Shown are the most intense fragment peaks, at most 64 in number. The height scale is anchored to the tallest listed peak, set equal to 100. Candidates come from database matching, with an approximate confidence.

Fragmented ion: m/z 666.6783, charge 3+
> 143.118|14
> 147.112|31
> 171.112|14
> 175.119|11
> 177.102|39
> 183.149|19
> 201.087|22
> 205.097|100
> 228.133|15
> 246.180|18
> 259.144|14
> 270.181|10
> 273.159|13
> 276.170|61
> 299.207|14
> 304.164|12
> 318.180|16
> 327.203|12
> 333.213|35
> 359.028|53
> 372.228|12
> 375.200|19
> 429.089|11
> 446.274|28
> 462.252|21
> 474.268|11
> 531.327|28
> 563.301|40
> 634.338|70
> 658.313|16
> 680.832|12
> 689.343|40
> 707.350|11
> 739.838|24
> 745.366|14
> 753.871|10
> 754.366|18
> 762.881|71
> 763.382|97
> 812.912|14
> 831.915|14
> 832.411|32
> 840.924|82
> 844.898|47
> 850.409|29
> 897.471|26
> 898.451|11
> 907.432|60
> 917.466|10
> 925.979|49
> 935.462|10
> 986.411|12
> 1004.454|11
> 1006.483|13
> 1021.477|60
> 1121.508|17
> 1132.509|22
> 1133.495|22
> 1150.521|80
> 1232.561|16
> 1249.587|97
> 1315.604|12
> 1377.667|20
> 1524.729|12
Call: FGLGVFKVENGSEATESVK
Posterior probability: 99%
PTMs: none
Molecular formula: C89H140N22O30
Theoretical neutral mass: 1997.0106 Da
Error: +1.2 ppm
Bonds covered: 18 of 18
Species: Bacillus atrophaeus
Measured neutral mass: 1997.013 Da
Stretches of unproven order: none
Ions assigned: internal GL-CO (143.118); y1 (147.112); internal GL (171.112); a2 (177.102); internal EA (201.087); b2 (205.097); internal GLG (228.133); y2 (246.180); internal LGV (270.181); internal FK (276.170); internal GVF (304.164); b3 (318.180); internal GLGV (327.203); y3 (333.213); b4 (375.200); a5 (446.274); y4 (462.252); b5 (474.268); y5 (563.301); y6 (634.338); y13-NH3++ (680.832); y13++ (689.343); y7-H2O (745.366); y14-H2O++ (753.871); y14-NH3++ (754.366); y14++ (762.881); y7 (763.382); y16-H2O++ (831.915); y8-H2O (832.411); y16++ (840.924); y8 (850.409); y17++ (897.471); y9 (907.432); y18++ (925.979); y10-NH3 (1004.454); y10 (1021.477); y11-H2O (1132.509); y11-NH3 (1133.495); y11 (1150.521); y12-NH3 (1232.561); y12 (1249.587); y13 (1377.667); y14 (1524.729)

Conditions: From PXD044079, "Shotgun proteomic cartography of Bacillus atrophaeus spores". The sample originates from Bacillus atrophaeus ATCC 9372. Sample details: strain: ATCC 9372; material: spores; extract: SDS-PAGE single band, trypsin digest. Protease used: trypsin. Instrument for these spectra: Q Exactive HF.